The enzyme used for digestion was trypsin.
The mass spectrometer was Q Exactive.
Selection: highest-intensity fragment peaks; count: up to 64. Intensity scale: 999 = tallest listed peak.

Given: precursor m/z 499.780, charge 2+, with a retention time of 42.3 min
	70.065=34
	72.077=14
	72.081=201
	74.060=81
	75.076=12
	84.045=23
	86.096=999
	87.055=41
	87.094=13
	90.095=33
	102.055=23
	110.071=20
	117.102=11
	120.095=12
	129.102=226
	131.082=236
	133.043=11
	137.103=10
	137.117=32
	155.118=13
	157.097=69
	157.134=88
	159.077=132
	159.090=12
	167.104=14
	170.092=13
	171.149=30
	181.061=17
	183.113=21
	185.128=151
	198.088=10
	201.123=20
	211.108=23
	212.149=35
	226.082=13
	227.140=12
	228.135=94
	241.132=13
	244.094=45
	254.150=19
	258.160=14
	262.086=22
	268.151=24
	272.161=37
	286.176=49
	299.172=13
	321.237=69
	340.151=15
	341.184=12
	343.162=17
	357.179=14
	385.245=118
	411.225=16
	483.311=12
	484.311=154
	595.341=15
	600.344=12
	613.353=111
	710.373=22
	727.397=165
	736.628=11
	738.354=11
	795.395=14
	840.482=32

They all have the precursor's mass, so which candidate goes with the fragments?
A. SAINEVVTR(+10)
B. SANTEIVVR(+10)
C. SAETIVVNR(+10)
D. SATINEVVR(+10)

Answer: A, SAINEVVTR(+10). b and y ions matched: 9 for A, 3 for B, 4 for C and 3 for D.

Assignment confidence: 99%
Identified fragments: immonium V (72.081) | immonium T (74.060) | immonium E-H2O (84.045) | immonium L/I (86.096) | immonium N (87.055) | immonium E (102.055) | a2 (131.082) | b2 (159.077) | VT-H2O internal (183.113) | y1 (185.128) | VT internal (201.123) | NE-H2O internal (226.082) | IN internal (228.135) | NE internal (244.094) | b3-H2O (254.150) | b3 (272.161) | y2 (286.176) | AIN internal (299.172) | NEV internal (343.162) | INE internal (357.179) | y3 (385.245) | y4 (484.311) | y5-H2O (595.341) | y5 (613.353) | y6-NH3 (710.373) | y6 (727.397) | y7 (840.482)